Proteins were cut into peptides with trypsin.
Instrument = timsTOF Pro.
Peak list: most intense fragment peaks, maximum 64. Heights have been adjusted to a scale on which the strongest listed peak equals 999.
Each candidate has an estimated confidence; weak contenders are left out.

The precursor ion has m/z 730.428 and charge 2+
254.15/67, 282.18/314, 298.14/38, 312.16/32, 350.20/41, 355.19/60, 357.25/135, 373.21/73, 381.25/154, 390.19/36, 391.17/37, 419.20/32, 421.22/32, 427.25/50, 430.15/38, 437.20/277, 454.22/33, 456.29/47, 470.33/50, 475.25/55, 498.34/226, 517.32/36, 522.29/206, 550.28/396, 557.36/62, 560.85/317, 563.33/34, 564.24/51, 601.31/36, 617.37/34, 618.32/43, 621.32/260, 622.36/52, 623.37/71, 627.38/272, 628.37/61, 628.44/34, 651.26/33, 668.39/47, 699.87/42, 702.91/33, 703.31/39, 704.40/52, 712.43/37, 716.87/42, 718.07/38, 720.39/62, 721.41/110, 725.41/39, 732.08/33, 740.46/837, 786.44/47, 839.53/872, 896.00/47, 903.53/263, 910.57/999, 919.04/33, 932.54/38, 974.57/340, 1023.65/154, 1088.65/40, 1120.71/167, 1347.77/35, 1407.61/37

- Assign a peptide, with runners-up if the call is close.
  (pyro)-QEVPLAVLEPIIR (99%)

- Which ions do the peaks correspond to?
  282.18 internal-PLA
312.16 a3
381.25 internal-VPLA
437.20 b4
498.34 y4
522.29 a5
550.28 b5
560.85 y10++
621.32 b6
623.37 internal-PLAVLE
627.38 y5
720.39 b7
721.41 precursor-H2O++
740.46 y6
839.53 y7
910.57 y8
1023.65 y9
1120.71 y10
Likely interfering peptide: LTSALAAQFSIPIK/2 at m/z 730.43, with y3 357.25, b4 373.21, y4 470.33, y5 557.36, y8 903.53, y9 974.57